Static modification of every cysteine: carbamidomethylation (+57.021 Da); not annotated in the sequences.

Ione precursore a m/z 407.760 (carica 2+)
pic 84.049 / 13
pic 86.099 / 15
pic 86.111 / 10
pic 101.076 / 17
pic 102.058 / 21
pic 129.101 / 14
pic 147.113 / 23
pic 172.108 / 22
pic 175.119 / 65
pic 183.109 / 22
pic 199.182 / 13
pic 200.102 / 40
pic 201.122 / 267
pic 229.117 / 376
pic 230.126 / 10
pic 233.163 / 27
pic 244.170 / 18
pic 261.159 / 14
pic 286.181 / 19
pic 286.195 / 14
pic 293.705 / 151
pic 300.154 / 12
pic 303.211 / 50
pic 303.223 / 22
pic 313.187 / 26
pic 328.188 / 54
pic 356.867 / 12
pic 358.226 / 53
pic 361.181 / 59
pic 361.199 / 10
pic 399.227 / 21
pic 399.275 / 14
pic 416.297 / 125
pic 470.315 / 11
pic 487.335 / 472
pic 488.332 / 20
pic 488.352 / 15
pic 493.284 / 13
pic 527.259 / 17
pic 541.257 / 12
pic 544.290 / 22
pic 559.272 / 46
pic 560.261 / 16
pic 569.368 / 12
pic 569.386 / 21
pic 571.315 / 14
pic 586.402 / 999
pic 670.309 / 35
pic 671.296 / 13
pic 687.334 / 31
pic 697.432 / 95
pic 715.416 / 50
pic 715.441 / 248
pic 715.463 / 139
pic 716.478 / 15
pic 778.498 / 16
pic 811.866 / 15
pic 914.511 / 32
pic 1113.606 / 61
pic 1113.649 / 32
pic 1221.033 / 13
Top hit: VEVAIKR (prob. 99%)
Mods: none
Theoretical neutral mass: 813.5072 Da
Intensity explained: 74%
Organism: Helicobacter pylori
Measured neutral mass: 813.505 Da
Stretches of unproven order: none
Marked peaks:
* 175.119 = y1
* 303.211 = y2
* 416.297 = y3
* 487.335 = y4
* 244.170 = y4++
* 586.402 = y5
* 293.705 = y5++
* 715.441 = y6
* 358.226 = y6++
* 229.117 = b2
* 328.188 = b3
* 399.227 = b4
* 399.275 = y3-NH3
* 470.315 = y4-NH3
* 569.368 = y5-NH3
* 697.432 = y6-H2O
* 201.122 = a2
* 300.154 = internal EVA
* 86.099 = imm L/I

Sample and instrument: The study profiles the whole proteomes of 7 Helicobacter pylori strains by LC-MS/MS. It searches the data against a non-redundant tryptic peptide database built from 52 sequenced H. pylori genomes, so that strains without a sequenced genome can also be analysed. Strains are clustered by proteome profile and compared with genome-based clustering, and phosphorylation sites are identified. enzyme=trypsin.